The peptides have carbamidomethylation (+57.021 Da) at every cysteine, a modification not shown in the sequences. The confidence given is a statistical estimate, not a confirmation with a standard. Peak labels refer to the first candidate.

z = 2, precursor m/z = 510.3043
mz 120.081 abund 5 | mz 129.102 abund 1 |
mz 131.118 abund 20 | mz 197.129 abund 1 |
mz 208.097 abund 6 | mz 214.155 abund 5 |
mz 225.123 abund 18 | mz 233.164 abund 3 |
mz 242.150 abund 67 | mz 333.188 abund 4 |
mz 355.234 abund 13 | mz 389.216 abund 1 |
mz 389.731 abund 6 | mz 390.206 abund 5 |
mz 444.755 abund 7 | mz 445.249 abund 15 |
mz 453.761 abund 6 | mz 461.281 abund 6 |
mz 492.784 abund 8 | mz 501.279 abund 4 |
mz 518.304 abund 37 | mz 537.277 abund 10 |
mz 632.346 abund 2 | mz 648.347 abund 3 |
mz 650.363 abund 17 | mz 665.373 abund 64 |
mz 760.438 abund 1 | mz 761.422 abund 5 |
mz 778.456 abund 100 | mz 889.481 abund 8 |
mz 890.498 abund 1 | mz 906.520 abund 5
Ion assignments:
  461.281 y4
  518.304 y5
  665.373 y6
  333.188 y6^2+
  778.456 y7
  389.731 y7^2+
  906.520 y8
  453.761 y8^2+
  242.150 b2
  355.234 b3
  129.102 y1-H2O
  501.279 y5-NH3
  648.347 y6-NH3
  760.438 y7-H2O
  889.481 y8-NH3
  444.755 y8-H2O^2+
  445.249 y8-NH3^2+
  225.123 b2-NH3
  214.155 a2
  389.216 internal QLF
  120.081 F immonium
Call: LQLFGGTRK
Confidence: secure
Modifications: none
Formula: C46H78N14O12
Calculated monoisotopic mass: 1018.5924 Da
Matched intensity: 83%
Bond coverage: 5 of 8
From protein: DNA replication licensing factor MCM4 (MCM4, P33991)
Protein positions: 482-490
Taxon: Homo sapiens
Measured neutral mass: 1018.594 Da

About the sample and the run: Organism(s): Homo sapiens. The fragmentation method was HCD.